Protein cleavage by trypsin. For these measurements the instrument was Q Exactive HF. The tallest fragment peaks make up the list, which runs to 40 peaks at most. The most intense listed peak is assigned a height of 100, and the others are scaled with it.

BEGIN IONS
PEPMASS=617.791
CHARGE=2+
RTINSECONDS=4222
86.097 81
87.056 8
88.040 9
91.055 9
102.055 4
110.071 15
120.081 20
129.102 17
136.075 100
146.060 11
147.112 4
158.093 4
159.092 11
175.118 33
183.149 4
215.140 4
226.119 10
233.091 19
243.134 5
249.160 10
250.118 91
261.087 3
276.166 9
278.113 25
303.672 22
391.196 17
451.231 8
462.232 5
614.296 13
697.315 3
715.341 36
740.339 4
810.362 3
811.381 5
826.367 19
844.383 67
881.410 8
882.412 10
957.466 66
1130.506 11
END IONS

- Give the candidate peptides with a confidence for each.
  * NYIETYFER | 0.99

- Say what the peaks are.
  86.10 = imm(L/I) | 87.06 = a1 | 102.06 = imm(E) | 120.08 = imm(F) | 136.08 = imm(Y) | 158.09 = y1-17 | 175.12 = y1 | 215.14 = internal IE-28 | 243.13 = internal IE | 250.12 = a2 | 261.09 = b2-17 | 278.11 = b2 | 391.20 = b3 | 451.23 = y3 | 614.30 = y4 | 715.34 = y5 | 826.37 = y6-18 | 844.38 = y6 | 957.47 = y7

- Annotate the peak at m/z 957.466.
  The signal at m/z 957.466 corresponds to y7, namely the last 7 residues (IETYFER), charge 1+.

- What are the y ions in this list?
  y1, y3, y4, y5, y6 and y7.

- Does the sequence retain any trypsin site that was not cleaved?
  No missed cleavages.

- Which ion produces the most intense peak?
  For m/z 136.075, the assignment is imm(Y): the immonium ion of tyrosine.